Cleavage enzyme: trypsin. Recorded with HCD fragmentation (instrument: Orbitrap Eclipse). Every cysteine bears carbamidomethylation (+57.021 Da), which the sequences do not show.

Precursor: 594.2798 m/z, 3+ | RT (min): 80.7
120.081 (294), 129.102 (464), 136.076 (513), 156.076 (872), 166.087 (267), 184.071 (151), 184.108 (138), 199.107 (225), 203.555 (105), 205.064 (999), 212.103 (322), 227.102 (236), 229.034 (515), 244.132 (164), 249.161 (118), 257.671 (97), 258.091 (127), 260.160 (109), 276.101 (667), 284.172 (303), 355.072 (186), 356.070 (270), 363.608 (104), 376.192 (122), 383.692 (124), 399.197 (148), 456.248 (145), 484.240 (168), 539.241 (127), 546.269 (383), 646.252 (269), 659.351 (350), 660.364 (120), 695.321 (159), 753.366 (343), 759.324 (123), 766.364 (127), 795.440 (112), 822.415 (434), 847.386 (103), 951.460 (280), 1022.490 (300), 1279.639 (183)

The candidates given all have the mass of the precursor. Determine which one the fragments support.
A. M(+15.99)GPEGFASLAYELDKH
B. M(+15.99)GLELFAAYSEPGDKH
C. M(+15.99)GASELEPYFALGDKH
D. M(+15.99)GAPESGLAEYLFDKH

The answer is D. Ion matches (b and y): 4 for A, 4 for B, 6 for C and 14 for D.

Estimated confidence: 0.99
Explained peaks: 120.081 imm. F | 136.076 imm. Y | 156.076 y(1) | 199.107 int(PE-28) | 205.064 b(2) | 212.103 b(3)-64 | 227.102 int(PE) | 244.132 int(DK) | 258.091 b(3)-18 | 276.101 b(3) | 284.172 y(2) | 399.197 y(3) | 484.240 int(PESGL) | 546.269 y(4) | 646.252 b(7) | 659.351 y(5) | 753.366 y(13)(2+) | 759.324 b(8) | 822.415 y(6) | 951.460 y(7) | 1022.490 y(8) | 1279.639 y(11)